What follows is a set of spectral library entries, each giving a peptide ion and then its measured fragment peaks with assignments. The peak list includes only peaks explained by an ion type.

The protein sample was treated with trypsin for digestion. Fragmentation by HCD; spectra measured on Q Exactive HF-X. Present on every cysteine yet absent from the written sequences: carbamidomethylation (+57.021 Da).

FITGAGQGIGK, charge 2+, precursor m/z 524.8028
901.525/30 (y10)
788.437/720 (y9)
770.426/49 (y9-H2O)
687.387/219 (y8)
630.366/88 (y7)
559.328/132 (y6)
516.290/29 (precursor-NH3²⁺)
515.795/41 (precursor-H2O²⁺)
502.307/22 (y5)
485.277/19 (y5-NH3)
442.260/32 (y10-H2O²⁺)
394.723/23 (y9²⁺)
374.245/117 (y4)
362.212/30 (b3)
356.196/14 (internal GQGI)
317.223/40 (y3)
314.150/18 (internal GAGQ)
261.163/225 (b2)
243.114/14 (internal GQG)
233.168/1000 (a2)
230.117/27 (internal TGA)
215.142/77 (internal IT)
204.137/141 (y2)
197.131/21 (internal IT-H2O)
187.147/309 (internal IT-CO)
186.126/28 (y2-H2O)
186.090/16 (internal GQ)
159.079/52 (internal TG)
147.115/40 (y1)
131.083/17 (internal TG-CO)
130.088/23 (y1-NH3)
129.104/84 (y1-H2O)
120.083/662 (imm F)
101.073/23 (imm Q)
Confidence in the match: 99%